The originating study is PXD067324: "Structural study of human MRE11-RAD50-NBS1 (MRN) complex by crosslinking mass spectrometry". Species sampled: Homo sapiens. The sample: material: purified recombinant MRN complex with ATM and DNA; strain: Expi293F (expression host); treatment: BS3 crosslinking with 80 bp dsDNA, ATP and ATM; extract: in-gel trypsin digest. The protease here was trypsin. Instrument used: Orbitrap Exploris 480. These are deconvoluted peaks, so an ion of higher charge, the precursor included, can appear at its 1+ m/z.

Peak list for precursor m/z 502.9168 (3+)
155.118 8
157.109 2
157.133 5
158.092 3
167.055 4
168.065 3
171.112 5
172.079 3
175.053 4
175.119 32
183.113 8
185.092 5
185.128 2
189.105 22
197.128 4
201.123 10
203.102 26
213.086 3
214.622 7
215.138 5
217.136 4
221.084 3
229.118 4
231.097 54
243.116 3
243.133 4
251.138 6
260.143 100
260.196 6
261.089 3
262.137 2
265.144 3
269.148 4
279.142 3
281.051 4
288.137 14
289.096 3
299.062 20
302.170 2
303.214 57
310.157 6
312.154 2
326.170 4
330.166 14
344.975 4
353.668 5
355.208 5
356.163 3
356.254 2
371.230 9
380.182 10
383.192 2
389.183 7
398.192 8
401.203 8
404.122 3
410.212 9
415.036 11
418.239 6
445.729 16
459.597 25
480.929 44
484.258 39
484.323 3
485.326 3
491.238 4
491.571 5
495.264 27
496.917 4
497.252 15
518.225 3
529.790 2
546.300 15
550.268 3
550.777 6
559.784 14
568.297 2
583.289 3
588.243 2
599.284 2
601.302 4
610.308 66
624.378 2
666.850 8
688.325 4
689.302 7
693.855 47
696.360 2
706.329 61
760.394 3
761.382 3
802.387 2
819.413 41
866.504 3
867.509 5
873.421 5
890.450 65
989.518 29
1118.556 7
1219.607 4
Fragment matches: 157.109 -> y1-18, 157.133 -> int(AL-28), 158.092 -> y1-17, 171.112 -> int(VA), 175.119 -> y1, 185.128 -> int(AL), 197.128 -> int(LT-18), 201.123 -> int(EV-28), 203.102 -> int(TE-28), 213.086 -> int(TE-18), 215.138 -> int(LT), 229.118 -> int(EV), 231.097 -> int(TE), 260.143 -> a2, 288.137 -> b2, 289.096 -> int(C[+57.0215]Q), 303.214 -> y2, 312.154 -> int(TEV-18), 330.166 -> int(TEV), 353.668 -> y5(2+), 389.183 -> b3, 401.203 -> y6-18(2+), 404.122 -> int(C[+57.0215]QD), 410.212 -> y6(2+), 418.239 -> y3, 445.729 -> y7(2+), 495.264 -> y8(2+), 496.917 -> precursor-18(3+), 518.225 -> b4, 546.300 -> y4, 550.777 -> y9-18(2+), 559.784 -> y9(2+), 599.284 -> b5-18, 601.302 -> y10-18(2+), 610.308 -> y10(2+), 666.850 -> y11(2+), 688.325 -> b6, 689.302 -> y5-17, 706.329 -> y5, 802.387 -> y6-17, 819.413 -> y6, 873.421 -> y7-17, 890.450 -> y7, 989.518 -> y8, 1118.556 -> y9, 1219.607 -> y10
Call: C[+71.0371]LTEVALC[+57.0215]QDKR - 90%
Modified residues: propionamide on C1 and carbamidomethylation on C8; Monoisotopic mass: 1505.7330 Da; Error: -3.0 ppm; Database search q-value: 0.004; Source protein: Serine-protein kinase ATM (ATM, Q13315); Taxon: Homo sapiens; Neutral mass: 1505.729 Da